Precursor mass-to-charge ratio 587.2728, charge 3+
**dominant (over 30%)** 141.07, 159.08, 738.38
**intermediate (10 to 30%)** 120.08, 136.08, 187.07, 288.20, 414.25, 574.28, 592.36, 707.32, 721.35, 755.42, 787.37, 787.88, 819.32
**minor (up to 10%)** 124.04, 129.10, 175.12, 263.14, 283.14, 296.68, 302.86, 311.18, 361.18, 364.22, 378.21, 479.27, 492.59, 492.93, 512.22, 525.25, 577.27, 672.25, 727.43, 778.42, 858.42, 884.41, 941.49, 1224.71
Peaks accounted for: {"175.12": "y1 +R", "288.20": "y2 +I", "512.22": "y4 +GS[Phospho]", "672.25": "y5 +C[Carbamidomethyl]", "819.32": "y6 +F", "787.37": "y13++", "525.25": "y13+++", "187.07": "b2 +GE", "778.42": "b8", "941.49": "b9 +Y", "414.25": "y4-H3PO4", "574.28": "y5-H3PO4", "721.35": "y6-H3PO4", "361.18": "y6-H3PO4++", "884.41": "y7-H3PO4", "738.38": "y13-H3PO4++", "577.27": "b6-NH3", "159.08": "a2", "311.18": "internal PGR", "479.27": "internal PGRPA", "592.36": "internal PGRPAL", "120.08": "imm F", "136.08": "imm Y"}
Candidate: GEPGRPALYFC[Carbamidomethyl]GS[Phospho]IR (high)
Molecular formula: C74H115N22O24PS
Theoretical neutral mass: 1758.7913 Da
Mass error: +3.0 ppm
Matched intensity: 68%
Bonds covered: 7 of 14
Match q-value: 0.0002
Source protein: 5-hydroxymethyl-dUMP N-hydrolase (DNPH1, O43598)
Species: Homo sapiens
Precursor neutral mass: 1758.797 Da

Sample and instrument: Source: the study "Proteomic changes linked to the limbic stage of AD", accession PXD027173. Source organism: Homo sapiens. Conditions of this sample: material: brain tissue, entorhinal cortex; clinical group: Alzheimer's disease (Braak stage III-IV); extract: Fe(III)-IMAC phosphopeptide enrichment. For digestion, trypsin was used. Spectra from Q Exactive HF, fragmentation method HCD.